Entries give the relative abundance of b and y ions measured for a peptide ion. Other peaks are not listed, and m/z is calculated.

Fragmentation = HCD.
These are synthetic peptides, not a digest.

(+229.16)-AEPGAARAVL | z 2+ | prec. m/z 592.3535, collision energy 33
132.102 / 30 = y1+
231.170 / 100 = y2+
301.207 / 260 = b1+
302.207 / 50 = y3+
430.250 / 990 = b2+
441.753 / 530 = b7++
442.253 / 150 = y9++
477.272 / 170 = b8++
526.806 / 510 = b9++
527.303 / 180 = b3+
584.324 / 100 = b4+
655.361 / 200 = b5+
657.404 / 50 = y7+
726.398 / 110 = b6+
754.457 / 1000 = y8+
883.500 / 170 = y9+

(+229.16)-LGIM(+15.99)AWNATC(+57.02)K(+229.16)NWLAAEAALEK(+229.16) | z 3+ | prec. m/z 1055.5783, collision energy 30
343.254 / 375 = b1+
376.276 / 1000 = y1+
400.276 / 250 = b2+
505.318 / 375 = y2+
513.360 / 250 = b3+
618.402 / 375 = y3+
689.440 / 375 = y4+
731.432 / 250 = b5+
760.477 / 375 = y5+
860.968 / 250 = b11++
889.519 / 375 = y6+
917.989 / 250 = b12++
960.556 / 625 = y7+
1011.029 / 375 = b13++
1031.593 / 875 = y8+
1067.571 / 625 = b14++
1103.089 / 250 = b15++
1138.608 / 250 = b16++
1144.677 / 375 = y9+
1203.129 / 250 = b17++
1217.651 / 250 = y17++
1238.648 / 250 = b18++
1253.170 / 250 = y18++
1274.166 / 250 = b19++
1330.757 / 125 = y10+

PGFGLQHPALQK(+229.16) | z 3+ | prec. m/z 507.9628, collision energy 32
155.081 / 360 = b2+
302.150 / 60 = b3+
309.213 / 60 = y3++
359.171 / 50 = b4+
369.190 / 60 = b7++
376.276 / 420 = y1+
393.258 / 350 = y5++
453.235 / 100 = b9++
461.787 / 210 = y6++
504.334 / 380 = y2+
525.817 / 40 = y7++
573.806 / 40 = b11++
582.359 / 60 = y8++
600.314 / 110 = b6+
610.869 / 380 = y9++
617.418 / 430 = y3+
684.404 / 500 = y10++
688.456 / 250 = y4+
712.914 / 830 = y11++
737.373 / 270 = b7+
785.508 / 1000 = y5+
922.567 / 60 = y6+

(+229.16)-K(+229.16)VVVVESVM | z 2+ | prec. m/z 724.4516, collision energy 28
249.127 / 60 = y2+
336.159 / 10 = y3+
442.820 / 170 = b4++
465.201 / 20 = y4+
492.355 / 240 = b5++
556.876 / 510 = b6++
587.428 / 20 = b1+
600.392 / 1000 = b7++
649.926 / 500 = b8++
686.497 / 20 = b2+
785.565 / 40 = b3+
884.633 / 50 = b4+
983.702 / 60 = b5+
1112.744 / 40 = b6+
1199.776 / 30 = b7+

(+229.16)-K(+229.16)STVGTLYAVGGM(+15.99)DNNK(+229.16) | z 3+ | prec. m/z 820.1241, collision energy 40
337.734 / 30 = b2++
376.276 / 260 = y1+
388.258 / 130 = b3++
437.792 / 110 = b4++
466.302 / 280 = b5++
490.319 / 160 = y2+
516.826 / 1000 = b6++
573.368 / 800 = b7++
587.428 / 80 = b1+
604.362 / 280 = y3+
654.900 / 400 = b8++
690.419 / 200 = b9++
719.389 / 130 = y4+
739.953 / 10 = b10++
775.508 / 70 = b3+
796.974 / 10 = b12++
842.432 / 10 = y14++
874.576 / 70 = b4+
923.445 / 10 = y6+
931.598 / 90 = b5+
1032.645 / 170 = b6+
1079.535 / 20 = y8+
1145.729 / 120 = b7+
1308.793 / 80 = b8+
1379.830 / 40 = b9+

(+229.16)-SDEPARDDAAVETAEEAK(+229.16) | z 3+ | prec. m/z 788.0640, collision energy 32
317.202 / 30 = b1+
376.276 / 230 = y1+
432.229 / 450 = b2+
443.235 / 30 = b6++
447.313 / 390 = y2+
500.749 / 210 = b7++
558.262 / 1000 = b8++
561.272 / 270 = b3+
576.355 / 270 = y3+
593.781 / 140 = b9++
629.299 / 210 = b10++
678.833 / 270 = b11++
705.398 / 310 = y4+
729.362 / 130 = b5+
743.355 / 520 = b12++
776.435 / 240 = y5+
793.878 / 250 = b13++
829.397 / 270 = b14++
877.483 / 260 = y6+
893.918 / 290 = b15++
901.460 / 400 = y15++
958.440 / 210 = b16++
965.981 / 300 = y16++
993.958 / 80 = b17++
1006.525 / 150 = y7+
1176.631 / 30 = y9+
1247.668 / 220 = y10+
1362.695 / 50 = y11+